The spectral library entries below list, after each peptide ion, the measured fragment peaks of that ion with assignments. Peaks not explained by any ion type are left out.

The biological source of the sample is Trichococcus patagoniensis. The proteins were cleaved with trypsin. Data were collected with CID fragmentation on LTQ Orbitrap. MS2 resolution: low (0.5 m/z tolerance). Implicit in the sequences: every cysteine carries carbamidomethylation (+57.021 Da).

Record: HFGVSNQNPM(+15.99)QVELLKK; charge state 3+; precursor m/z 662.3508
285.13 144 b2
441.08 158 b4
551.16 584 y9++
608.13 148 y10++
629.13 69 b11++
630.34 99 y5
770.28 138 b7
772.70 170 y13++
799.25 96 b14++
850.96 999 y15++
855.70 75 b15++
884.25 376 b8
885.30 126 b8 M+1
924.30 484 y16++
1101.37 296 y9
1102.26 67 y9 M+1
Estimated confidence: 99%

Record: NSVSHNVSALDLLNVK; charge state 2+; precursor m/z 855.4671
360.26 152 y3
507.06 110 b5-H2O
562.53 110 b11++
586.30 535 y5
619.21 134 b12++
622.25 107 b6-NH3
639.26 306 b6
661.91 307 y12++
701.33 144 y6
705.64 453 y13++
720.27 199 b7-H2O
721.20 211 b7-NH3
738.20 436 b7
754.89 266 y14++
782.44 323 b15++
798.31 219 y15++
825.37 131 b8
885.57 250 y8
896.21 128 b9
972.36 999 y9
973.42 137 y9 M+1
1009.30 301 b10
1071.44 413 y10
1106.43 101 b11-H2O
1107.37 155 b11-NH3
1124.41 740 b11
1185.44 910 y11
1186.45 157 y11 M+1
1237.36 292 b12
1322.53 250 y12
1350.46 395 b13
1409.55 506 y13
1410.55 131 y13 M+1
1563.76 130 b15
Estimated confidence: 99%

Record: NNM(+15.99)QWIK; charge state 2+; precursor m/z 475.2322
211.86 64 b2-NH3
228.93 79 b2
375.78 78 b3
418.11 418 y6++
446.14 111 y3
466.44 999 p-H2O++
574.05 93 y4
672.95 81 b5-NH3
689.99 137 b5
721.07 364 y5
803.26 351 b6
Estimated confidence: 99%